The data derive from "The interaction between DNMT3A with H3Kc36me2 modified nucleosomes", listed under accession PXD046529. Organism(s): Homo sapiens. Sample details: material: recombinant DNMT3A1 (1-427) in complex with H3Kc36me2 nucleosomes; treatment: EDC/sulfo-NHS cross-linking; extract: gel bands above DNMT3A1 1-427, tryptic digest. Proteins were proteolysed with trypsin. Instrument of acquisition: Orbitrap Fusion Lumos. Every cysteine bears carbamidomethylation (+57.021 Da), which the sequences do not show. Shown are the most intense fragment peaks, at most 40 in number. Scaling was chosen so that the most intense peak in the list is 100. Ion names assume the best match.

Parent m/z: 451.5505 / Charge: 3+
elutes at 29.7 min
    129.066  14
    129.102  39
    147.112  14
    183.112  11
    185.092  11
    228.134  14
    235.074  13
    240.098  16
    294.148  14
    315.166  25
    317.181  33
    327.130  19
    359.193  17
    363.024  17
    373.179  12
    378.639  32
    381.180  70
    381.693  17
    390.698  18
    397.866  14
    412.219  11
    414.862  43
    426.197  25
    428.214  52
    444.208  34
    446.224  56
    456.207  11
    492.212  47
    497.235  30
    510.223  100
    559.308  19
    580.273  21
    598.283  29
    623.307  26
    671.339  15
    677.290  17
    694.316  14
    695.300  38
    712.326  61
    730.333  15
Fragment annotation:
  147.11 y1
  294.15 y2
  381.18 y3
  510.22 y4
  623.31 y5
  730.33 b6
  129.10 y1-H2O
  317.18 y3-CH4SO
  446.22 y4-CH4SO
  492.21 y4-H2O
  559.31 y5-CH4SO
  240.10 b2-H2O
  185.09 b3-NH3^2
  497.24 b4-H2O
  598.28 b5-H2O
  712.33 b6-H2O
  228.13 int. NI
  235.07 int. SM(ox)
  359.19 int. KET
  444.21 int. NIES
Best hit: EQKETNIESM(ox)K (0.99)
Chemical formula: C54H93N15O23S; Mass error: +0.5 ppm; Explained intensity: 61%; Protein match: DNA (cytosine-5)-methyltransferase 3A (DNMT3A, Q9Y6K1); Order not fixed by the main ion series: E1-N6